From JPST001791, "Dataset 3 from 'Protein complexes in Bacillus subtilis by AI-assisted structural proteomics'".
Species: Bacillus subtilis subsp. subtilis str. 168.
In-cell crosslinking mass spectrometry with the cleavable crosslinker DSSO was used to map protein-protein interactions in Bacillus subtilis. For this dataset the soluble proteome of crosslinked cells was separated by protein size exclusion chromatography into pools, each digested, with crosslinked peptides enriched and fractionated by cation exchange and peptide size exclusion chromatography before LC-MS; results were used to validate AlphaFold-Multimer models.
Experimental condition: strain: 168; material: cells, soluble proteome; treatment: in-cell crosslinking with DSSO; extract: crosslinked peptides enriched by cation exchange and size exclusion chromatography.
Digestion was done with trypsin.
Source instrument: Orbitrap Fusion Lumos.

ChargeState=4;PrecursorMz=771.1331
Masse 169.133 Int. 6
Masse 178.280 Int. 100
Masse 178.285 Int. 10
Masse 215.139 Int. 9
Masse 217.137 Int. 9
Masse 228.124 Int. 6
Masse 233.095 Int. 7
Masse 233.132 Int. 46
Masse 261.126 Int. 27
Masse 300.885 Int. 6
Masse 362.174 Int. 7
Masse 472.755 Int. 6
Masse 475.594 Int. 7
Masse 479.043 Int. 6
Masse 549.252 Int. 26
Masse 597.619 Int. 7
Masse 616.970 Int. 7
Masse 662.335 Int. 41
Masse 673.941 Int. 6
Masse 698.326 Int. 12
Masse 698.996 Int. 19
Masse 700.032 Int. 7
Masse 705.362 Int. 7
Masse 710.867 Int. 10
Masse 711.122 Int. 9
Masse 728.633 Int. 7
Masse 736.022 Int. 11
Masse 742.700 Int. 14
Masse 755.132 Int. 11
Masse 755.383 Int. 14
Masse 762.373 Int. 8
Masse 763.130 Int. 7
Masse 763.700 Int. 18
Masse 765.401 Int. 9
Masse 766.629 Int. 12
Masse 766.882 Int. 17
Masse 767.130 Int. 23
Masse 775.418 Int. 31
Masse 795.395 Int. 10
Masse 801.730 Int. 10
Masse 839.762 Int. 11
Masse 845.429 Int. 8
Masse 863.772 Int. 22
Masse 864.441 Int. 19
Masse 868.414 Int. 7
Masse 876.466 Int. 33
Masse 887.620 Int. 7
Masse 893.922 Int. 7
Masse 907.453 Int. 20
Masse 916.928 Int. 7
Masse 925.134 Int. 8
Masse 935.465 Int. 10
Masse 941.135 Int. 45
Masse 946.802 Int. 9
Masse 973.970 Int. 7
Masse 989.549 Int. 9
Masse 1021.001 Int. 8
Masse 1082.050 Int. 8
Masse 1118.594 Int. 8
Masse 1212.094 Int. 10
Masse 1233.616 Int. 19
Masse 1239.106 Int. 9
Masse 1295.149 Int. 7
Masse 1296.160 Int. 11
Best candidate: M(ox)ITMLENALTHPEHTIDELTLISDAEK, 90%
Molecular formula: C132H217N33O47S2 | Theoretical neutral mass: 3080.5046 Da | Error: -0.4 ppm | Cleavages seen: 11 of 26 | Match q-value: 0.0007 | Protein: Surfactin synthase subunit 1 (srfAA, P27206) | Protein's organism: Bacillus subtilis | Observed mass: 3080.503 Da | Stretches of unproven order: M1-I2, L5-T15, S23-K27
Fragment matches: 549.252 -> y5 | 662.335 -> y6 | 775.418 -> y7 | 876.466 -> y8 | 989.549 -> y9 | 1118.594 -> y10 | 1233.616 -> y11 | 1295.149 -> y23++ | 863.772 -> y23+++ | 907.453 -> y24+++ | 941.135 -> y25+++ | 261.126 -> b2 | 362.174 -> b3 | 868.414 -> b15++ | 616.970 -> b16+++ | 698.326 -> b18+++ | 736.022 -> b19+++ | 233.132 -> a2 | 755.132 -> prec-CH4SO++++ | 766.629 -> prec-H2O++++ | 766.882 -> prec-NH3++++ | 215.139 -> int IT | 233.095 -> int TM | 755.383 -> prec-CH4SO++++ 13C | 767.130 -> prec-NH3++++ 13C